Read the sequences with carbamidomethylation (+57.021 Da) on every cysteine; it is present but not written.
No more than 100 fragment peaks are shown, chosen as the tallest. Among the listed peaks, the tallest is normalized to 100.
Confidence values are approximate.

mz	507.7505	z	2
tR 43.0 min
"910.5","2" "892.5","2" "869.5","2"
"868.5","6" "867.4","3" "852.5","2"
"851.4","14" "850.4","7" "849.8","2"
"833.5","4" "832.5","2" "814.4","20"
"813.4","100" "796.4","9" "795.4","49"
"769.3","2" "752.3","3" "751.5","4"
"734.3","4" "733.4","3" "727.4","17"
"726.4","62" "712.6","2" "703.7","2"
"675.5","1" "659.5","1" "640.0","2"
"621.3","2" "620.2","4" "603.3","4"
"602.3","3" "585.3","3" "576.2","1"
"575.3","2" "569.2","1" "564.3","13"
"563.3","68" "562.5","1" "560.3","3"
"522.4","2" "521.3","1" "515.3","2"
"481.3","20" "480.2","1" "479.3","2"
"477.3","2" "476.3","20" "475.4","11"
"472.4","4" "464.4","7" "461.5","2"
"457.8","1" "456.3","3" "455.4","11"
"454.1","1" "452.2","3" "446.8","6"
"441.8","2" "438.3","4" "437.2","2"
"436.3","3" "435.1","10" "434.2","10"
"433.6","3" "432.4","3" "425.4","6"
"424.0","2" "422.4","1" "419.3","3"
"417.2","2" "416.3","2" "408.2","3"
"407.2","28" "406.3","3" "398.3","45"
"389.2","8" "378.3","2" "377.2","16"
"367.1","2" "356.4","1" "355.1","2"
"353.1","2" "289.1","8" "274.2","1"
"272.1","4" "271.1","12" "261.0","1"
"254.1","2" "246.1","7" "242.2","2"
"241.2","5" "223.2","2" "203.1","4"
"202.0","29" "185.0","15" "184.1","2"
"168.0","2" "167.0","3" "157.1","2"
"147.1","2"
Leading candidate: SNSYSVMVK 0.99
Elemental formula: C43H71N11O15S | Calculated monoisotopic mass: 1013.4852 Da | Precursor mass error: +1.2 ppm | Intensity explained: 72% | Species: Mesomycoplasma hyopneumoniae
Fragment annotation:
y1 +K	147.1
y2 +V	246.1
y3 +M	377.2
y4 +V	476.3
y5 +S	563.3
y6 +Y	726.4
y7 +S	813.4
y7 2+	407.2
b2 +SN	202.0
b3 +S	289.1
b4 +Y	452.2
b8	868.5
y7-H2O	795.4
y7-H2O 2+	398.3
y8-H2O 2+	455.4
b2-NH3	185.0
b3-H2O	271.1
b4-H2O	434.2
b6-H2O	620.2
b8-H2O	850.4
b8-NH3	851.4
y3 isotope	378.3
y4 isotope	477.3
y5 isotope	564.3
y6 isotope	727.4
y7 isotope	814.4
b8-NH3 isotope	852.5
b8 isotope	869.5

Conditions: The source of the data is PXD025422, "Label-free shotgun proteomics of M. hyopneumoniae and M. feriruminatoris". The study covers Mesomycoplasma hyopneumoniae 232 and Mycoplasma feriruminatoris. Conditions of this sample: strain: 232; material: cells; medium: Hayflick medium without glucose with 0.5% sodium pyruvate; time: 48 h growth. Proteins were digested with trypsin. Fragmentation was carried out by CID, with LTQ Orbitrap Velos as the instrument. Fragment tolerance: 0.5 m/z.